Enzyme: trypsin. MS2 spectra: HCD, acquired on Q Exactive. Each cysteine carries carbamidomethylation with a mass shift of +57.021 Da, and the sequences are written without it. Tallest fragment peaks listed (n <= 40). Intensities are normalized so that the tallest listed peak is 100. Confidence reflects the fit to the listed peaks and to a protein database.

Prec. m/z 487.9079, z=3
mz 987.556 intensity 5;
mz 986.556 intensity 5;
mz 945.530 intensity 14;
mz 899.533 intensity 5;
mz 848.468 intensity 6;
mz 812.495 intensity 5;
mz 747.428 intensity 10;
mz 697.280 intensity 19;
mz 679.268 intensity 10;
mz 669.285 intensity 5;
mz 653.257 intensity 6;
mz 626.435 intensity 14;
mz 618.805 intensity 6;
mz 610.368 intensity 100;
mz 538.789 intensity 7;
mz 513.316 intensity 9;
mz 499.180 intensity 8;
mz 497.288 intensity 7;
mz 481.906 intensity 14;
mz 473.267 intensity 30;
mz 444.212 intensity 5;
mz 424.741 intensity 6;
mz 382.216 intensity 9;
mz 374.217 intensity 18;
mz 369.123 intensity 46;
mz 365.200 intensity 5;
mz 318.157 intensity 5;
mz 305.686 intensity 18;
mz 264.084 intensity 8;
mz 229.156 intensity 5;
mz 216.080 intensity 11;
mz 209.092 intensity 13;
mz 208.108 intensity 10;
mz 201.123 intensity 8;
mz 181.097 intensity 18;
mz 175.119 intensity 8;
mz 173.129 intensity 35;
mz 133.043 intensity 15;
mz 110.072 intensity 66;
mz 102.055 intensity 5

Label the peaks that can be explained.
229.156 y2
513.316 y4
610.368 y5
305.686 y5(2+)
747.428 y6
374.217 y6(2+)
848.468 y7
424.741 y7(2+)
945.530 y8
473.267 y8(2+)
538.789 y9(2+)
618.805 y10(2+)
208.108 b2-H2O
209.092 b2-NH3
369.123 b3-NH3
499.180 b4-H2O
697.280 b6-H2O
481.906 prec-H2O(3+)
110.072 immonium H
133.043 immonium C(cam)

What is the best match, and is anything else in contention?
QPCMPTHPQRPL
ID confidence: secure, 99%

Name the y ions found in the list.
y2, y4, y5, y6, y7, y8, y9 and y10.